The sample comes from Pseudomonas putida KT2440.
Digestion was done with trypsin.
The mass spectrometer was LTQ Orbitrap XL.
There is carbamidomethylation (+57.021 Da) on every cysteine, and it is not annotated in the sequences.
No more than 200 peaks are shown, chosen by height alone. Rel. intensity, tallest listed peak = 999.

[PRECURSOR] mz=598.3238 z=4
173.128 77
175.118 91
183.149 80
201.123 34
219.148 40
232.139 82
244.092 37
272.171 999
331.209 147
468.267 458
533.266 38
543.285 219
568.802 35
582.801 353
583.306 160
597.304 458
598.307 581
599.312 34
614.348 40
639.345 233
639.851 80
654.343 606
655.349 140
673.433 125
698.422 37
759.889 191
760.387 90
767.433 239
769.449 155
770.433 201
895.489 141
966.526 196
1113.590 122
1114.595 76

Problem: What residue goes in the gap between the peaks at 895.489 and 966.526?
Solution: For a gap of 71.037, the match is alanine (A), with residue mass 71.037.

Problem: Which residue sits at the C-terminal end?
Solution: R = arginine.

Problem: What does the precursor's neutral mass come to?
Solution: Multiplying (m/z − 1.00728) by 4 gives a neutral mass of 2389.266 Da.

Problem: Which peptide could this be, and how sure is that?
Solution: KVTDAVHAEGGVIFAQLWHVGR
Estimated confidence: confident

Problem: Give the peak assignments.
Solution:
654.343,y5
468.267,y4
582.801,b12^2+
767.433,y6
639.345,b13^2+
966.526,y8
583.306,b12^2+ M+1
331.209,y3
895.489,y7
655.349,y5 M+1
1113.590,y9
175.118,y1
232.139,y2
639.851,b13^2+ M+1
173.128,internal VT-CO
1114.595,y9 M+1
614.348,b6
533.266,b11^2+
244.092,internal EGG
201.123,internal VT

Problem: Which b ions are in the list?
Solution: b6, b11, b12 and b13.

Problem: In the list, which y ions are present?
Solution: y1, y2, y3, y4, y5, y6, y7, y8 and y9.